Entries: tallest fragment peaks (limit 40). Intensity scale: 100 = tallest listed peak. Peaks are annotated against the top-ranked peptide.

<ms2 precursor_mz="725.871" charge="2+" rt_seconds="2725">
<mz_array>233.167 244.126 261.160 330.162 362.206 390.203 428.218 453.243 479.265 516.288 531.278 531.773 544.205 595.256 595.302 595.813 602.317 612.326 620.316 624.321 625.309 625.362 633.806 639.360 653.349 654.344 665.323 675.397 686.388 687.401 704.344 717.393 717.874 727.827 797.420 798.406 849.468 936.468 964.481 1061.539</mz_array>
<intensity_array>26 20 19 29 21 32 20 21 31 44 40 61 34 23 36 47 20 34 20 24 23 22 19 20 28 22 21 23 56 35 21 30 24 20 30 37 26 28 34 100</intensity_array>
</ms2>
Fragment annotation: 516.288 = y4, 686.388 = y6, 849.468 = y7, 964.481 = y8, 1061.539 = y9, 531.278 = y9++, 261.160 = b2, 390.203 = b3, 233.167 = a2, 362.206 = a3
Rank 1: LFEPDYGLNLNR, 0.99
Mods: none; Molecular formula: C66H99N17O20; Intensity explained: 33%; Bond coverage: 6 of 11; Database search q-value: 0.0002; Organism: Phocaeicola dorei; Stretches of unproven order: L1-F2, G7-L8, N9-R12

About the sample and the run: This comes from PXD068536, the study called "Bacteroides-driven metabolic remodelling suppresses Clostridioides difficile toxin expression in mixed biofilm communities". The sample was sourced from Phocaeicola dorei CL02T00C15. The study asks how Bacteroides species change Clostridioides difficile toxin expression in mixed biofilms. Proteomics compares Phocaeicola (Bacteroides) dorei biofilms grown alone with biofilms co-cultured with C. difficile, three biological replicates each. Sample details: strain: CL02T00C15; medium: SAB+ broth. Digestion was done with trypsin. Measured on timsTOF Pro.